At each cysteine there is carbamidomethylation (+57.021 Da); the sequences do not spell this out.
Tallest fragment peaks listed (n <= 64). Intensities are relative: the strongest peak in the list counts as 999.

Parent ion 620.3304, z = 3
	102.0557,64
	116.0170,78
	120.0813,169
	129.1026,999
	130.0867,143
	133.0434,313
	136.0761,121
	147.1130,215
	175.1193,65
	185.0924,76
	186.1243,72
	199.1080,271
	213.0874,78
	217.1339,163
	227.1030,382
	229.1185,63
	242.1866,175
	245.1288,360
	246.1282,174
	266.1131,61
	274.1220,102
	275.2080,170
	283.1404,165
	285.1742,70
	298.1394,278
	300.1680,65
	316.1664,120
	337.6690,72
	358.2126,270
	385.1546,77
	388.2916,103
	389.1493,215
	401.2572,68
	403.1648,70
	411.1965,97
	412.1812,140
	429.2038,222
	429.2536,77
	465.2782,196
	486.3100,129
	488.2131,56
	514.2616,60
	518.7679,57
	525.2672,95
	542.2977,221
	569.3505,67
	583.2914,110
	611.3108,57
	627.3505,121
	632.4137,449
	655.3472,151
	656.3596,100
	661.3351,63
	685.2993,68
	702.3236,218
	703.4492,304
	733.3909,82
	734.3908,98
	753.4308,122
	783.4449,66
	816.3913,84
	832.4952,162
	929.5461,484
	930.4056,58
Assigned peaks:
y1 147.1130
y2 275.2080
y3 388.2916
y5 632.4137
y6 703.4492
y7 832.4952
y8 929.5461
y8^2 465.2782
b3 300.1680
b4 429.2038
b5 542.2977
b6 702.3236
y1-H2O 129.1026
y1-NH3 130.0867
b3-NH3 283.1404
b4-H2O 411.1965
b4-NH3 412.1812
b5-NH3 525.2672
b6-NH3 685.2993
internal PEA 298.1394
internal APF 316.1664
internal PFL 358.2126
internal EIC-H2O 385.1546
internal CLD 389.1493
internal EIC 403.1648
internal APFL 429.2536
internal PFLK 486.3100
internal PEAPFL 655.3472
E immonium 102.0557
F immonium 120.0813
C(cam) immonium 133.0434
Best hit: NGKEICLDPEAPFLKK - 0.99
Mass error: +1.9 ppm; Bond coverage: 11 of 15; Protein's organism: Homo sapiens; Measured neutral mass: 1857.969 Da; Residues the ladder does not order: N1-K3, L7-D8, P12-F13

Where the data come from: This sample is of Homo sapiens origin. The sample: material: cell culture supernatant; extract: secreted protein fraction; treatment: interleukin 1-beta; method: data-dependent LC-MS/MS, Q Exactive, label-free. Digestion protease: trypsin. Fragmentation = HCD.